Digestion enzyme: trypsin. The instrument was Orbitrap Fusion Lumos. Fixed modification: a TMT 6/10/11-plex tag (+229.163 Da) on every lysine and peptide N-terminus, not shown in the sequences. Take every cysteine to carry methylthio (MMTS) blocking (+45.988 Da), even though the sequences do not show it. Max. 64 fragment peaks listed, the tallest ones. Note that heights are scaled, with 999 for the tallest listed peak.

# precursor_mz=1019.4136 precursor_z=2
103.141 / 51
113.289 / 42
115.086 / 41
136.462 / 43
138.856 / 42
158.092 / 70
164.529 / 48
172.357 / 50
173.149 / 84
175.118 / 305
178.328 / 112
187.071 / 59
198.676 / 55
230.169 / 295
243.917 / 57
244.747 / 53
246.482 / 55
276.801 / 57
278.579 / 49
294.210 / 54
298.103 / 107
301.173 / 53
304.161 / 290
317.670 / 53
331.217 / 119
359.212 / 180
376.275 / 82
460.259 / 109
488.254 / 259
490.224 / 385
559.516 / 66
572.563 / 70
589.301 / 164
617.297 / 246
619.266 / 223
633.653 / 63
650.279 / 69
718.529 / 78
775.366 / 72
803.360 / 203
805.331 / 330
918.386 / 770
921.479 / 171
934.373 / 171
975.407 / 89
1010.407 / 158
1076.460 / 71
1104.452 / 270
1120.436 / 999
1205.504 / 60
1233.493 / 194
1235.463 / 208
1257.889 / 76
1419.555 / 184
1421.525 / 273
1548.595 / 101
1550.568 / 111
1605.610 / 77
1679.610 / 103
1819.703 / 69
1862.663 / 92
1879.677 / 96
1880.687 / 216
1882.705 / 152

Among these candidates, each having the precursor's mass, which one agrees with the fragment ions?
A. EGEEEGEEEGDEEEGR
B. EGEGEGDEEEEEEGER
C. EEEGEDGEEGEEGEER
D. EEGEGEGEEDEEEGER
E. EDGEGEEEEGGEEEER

EEEGEDGEEGEEGEER, candidate C. Matched b and y fragment ions: 9 for A, 8 for B, 22 for C, 10 for D and 10 for E.

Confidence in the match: secure, 99%
Peaks accounted for: 158.092 = y1-NH3 | 175.118 = y1 | 187.071 = internal EG | 230.169 = whole tag | 304.161 = y2 | 331.217 = a1 | 359.212 = b1 | 460.259 = a2 | 488.254 = b2 | 490.224 = y4 | 589.301 = a3 | 617.297 = b3 | 619.266 = y5 | 775.366 = a5 | 803.360 = b5 | 805.331 = y7 | 918.386 = b6 | 934.373 = y8 | 975.407 = b7 | 1010.407 = parent-H2O^2 | 1076.460 = a8 | 1104.452 = b8 | 1120.436 = y10 | 1205.504 = a9 | 1233.493 = b9 | 1235.463 = y11 | 1419.555 = b11 | 1421.525 = y13 | 1548.595 = b12 | 1550.568 = y14 | 1605.610 = b13 | 1679.610 = y15